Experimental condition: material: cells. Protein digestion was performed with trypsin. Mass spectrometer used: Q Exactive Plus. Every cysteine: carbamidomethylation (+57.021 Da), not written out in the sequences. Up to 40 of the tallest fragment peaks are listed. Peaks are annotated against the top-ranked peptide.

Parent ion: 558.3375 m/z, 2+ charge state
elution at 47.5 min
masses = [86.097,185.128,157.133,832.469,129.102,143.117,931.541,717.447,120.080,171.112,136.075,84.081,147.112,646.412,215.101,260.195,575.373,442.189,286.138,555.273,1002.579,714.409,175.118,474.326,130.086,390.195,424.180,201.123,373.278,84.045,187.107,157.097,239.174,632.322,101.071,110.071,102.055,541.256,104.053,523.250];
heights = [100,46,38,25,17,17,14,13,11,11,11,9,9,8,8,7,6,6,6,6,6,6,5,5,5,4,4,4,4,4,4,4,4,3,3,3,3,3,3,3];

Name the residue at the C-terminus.
It is lysine (K).

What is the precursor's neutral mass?
The value is 1114.660 Da, the product of (m/z − 1.00728) and 2.

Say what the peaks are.
147.11 → y1
260.20 → y2
373.28 → y3
474.33 → y4
575.37 → y5
646.41 → y6
717.45 → y7
832.47 → y8
931.54 → y9
1002.58 → y10
185.13 → b2
129.10 → y1-18
130.09 → y1-17
157.13 → a2
143.12 → internal AV-28
171.11 → internal AV
187.11 → internal VD-28
215.10 → internal VD
286.14 → internal AVD
84.08 → K-17 immonium
86.10 → L/I immonium

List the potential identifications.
{"LAVDAATTILK": "high, 99%"}

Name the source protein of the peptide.
CCT-theta (PTTT1_LOCUS34590, A0A8J9S9C1), residues 503 to 513.

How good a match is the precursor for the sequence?
From the calculated m/z, 558.3372, an error of +0.6 ppm follows.